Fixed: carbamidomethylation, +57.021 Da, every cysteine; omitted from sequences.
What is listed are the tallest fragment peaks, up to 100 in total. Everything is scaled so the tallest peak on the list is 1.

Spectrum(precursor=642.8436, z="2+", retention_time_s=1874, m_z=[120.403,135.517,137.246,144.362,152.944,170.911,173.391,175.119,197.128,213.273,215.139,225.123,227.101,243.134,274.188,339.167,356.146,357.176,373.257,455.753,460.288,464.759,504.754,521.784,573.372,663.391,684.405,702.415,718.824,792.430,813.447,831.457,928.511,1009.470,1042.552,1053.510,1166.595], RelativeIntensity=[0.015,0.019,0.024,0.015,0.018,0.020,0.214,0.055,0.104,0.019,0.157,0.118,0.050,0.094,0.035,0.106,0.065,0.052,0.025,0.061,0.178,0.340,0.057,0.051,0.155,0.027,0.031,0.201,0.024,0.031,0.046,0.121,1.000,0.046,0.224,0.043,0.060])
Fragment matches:
y1 +R: 175.12
y2 +V: 274.19
y3 +V: 373.26
y4 +S: 460.29
y5 +I: 573.37
y6 +E: 702.42
y7 +E: 831.46
y8 +P: 928.51
y8^2+: 464.76
y9 +N: 1042.55
y9^2+: 521.78
b2 +EL: 243.13
b3 +N: 357.18
y6-H2O: 684.41
y7-H2O: 813.45
y8-H2O^2+: 455.75
b2-H2O: 225.12
b3-H2O: 339.17
a2: 215.14
int. PE: 227.10
int. PEE: 356.15
Plausible peptides:
* ELNPEEISVVR: 0.99
Formula: C55H93N15O20 | Theoretical neutral mass: 1283.6721 Da | Explained intensity: 81% | Cleavages seen: 9 of 10 | Source protein: NAD-specific glutamate dehydrogenase (gdhB, A0A0D8FYP6) | Organism: Ferrimicrobium acidiphilum | Termini: one end was not made by the enzyme | Order not shown by the fragments: E1-L2

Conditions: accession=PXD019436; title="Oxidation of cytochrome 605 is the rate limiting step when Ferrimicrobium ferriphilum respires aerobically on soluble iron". The sample was taken from Ferrimicrobium acidiphilum DSM 19497. Sample conditions: run type: fraction series; strain: DSM 19497; material: cells; fraction: basic reverse phase fraction 05. The digest was prepared with trypsin. Data were collected with HCD fragmentation on Orbitrap Fusion.